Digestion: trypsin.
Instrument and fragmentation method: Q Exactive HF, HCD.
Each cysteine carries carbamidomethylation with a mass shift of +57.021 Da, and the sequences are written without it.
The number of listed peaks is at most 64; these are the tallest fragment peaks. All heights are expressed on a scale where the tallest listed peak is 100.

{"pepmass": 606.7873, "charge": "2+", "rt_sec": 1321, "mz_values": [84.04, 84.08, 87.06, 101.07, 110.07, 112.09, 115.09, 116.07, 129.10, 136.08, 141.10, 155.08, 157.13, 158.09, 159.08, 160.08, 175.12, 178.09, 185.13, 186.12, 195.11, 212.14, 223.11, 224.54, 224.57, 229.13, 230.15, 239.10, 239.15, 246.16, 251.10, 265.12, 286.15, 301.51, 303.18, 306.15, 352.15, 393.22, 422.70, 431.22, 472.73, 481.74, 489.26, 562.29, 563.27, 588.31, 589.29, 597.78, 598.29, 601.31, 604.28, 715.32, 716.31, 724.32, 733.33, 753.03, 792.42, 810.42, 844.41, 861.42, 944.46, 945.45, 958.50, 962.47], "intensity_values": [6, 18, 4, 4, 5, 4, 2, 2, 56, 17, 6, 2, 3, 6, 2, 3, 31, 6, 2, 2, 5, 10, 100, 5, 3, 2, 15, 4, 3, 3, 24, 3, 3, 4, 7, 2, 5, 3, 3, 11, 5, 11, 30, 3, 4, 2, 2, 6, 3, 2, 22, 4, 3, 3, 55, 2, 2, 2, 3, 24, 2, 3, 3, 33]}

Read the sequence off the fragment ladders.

Neutral mass 1211.560 Da (precursor m/z 606.7873, 2+).

Take water plus a proton (19.018) as the start and read the y series from the C-terminus:
y1 175.12: +156.10 = R
y2 303.18: +128.06 = Q
y3 489.26: +186.08 = W
y4 604.28: +115.02 = D
y5 733.33: +129.05 = E
y6 861.42: +128.09 = K
y7 962.47: +101.05 = T
Beyond the last y ion, up to the whole peptide (MH+): 250.10 = a gap consistent with S + Y

The b ions, taken from the N-terminus, build up from a proton (1.007):
b2 251.10: +250.09 = a gap consistent with S + Y
b3 352.15: +101.05 = T

Result: <gap 250.09>TKEDWQR, incomplete where a mass is shown.

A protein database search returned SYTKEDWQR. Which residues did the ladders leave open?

- SY: calculated 250.095, observed 250.09
Calculated mass 1211.557 Da; observed 1211.560 Da.

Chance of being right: 99%
Peak assignments: 175.12: y1 | 303.18: y2 | 489.26: y3 | 604.28: y4 | 733.33: y5 | 861.42: y6 | 431.22: y6^2+ | 962.47: y7 | 481.74: y7^2+ | 563.27: y8^2+ | 251.10: b2 | 352.15: b3 | 158.09: y1-NH3 | 286.15: y2-NH3 | 715.32: y5-H2O | 422.70: y6-NH3^2+ | 944.46: y7-H2O | 945.45: y7-NH3 | 472.73: y7-H2O^2+ | 223.11: a2 | 597.78: p-H2O^2+ | 212.14: internal-TK-H2O | 230.15: internal-TK | 265.12: internal-YT | 84.04: immonium E-H2O | 84.08: immonium K-NH3 | 101.07: immonium Q | 112.09: immonium R-NH3 | 136.08: immonium Y